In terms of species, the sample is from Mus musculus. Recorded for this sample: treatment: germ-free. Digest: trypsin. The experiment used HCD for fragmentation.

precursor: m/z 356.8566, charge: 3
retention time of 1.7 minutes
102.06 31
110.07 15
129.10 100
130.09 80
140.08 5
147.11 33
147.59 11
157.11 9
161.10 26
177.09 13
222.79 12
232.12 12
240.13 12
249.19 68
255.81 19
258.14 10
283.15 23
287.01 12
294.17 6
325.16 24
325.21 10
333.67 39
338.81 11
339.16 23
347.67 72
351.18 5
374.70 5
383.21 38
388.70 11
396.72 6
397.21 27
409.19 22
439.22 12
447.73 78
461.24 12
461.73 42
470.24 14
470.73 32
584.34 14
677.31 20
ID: RHDREVEK, 99%
Molecular formula: C43H73N17O15
Mass error: +0.7 ppm
Matched intensity: 52%
Bonds covered: 6 of 7
Protein match: Ceramide transfer protein (Cert1, Q9EQG9)
Order taken from the database: R1-H2
Ions assigned:
102.06: Imm-E
110.07: Imm-H
129.10: y1-H2O
130.09: y1-NH3
147.11: y1
147.59: b2++
258.14: y2-H2O
283.15: b4++
294.17: b2
339.16: b5-NH3++
347.67: b5++
351.18: precursor-NH3+++
388.70: b6-NH3++
397.21: b6++
409.19: b3
461.73: b7++
677.31: b5-NH3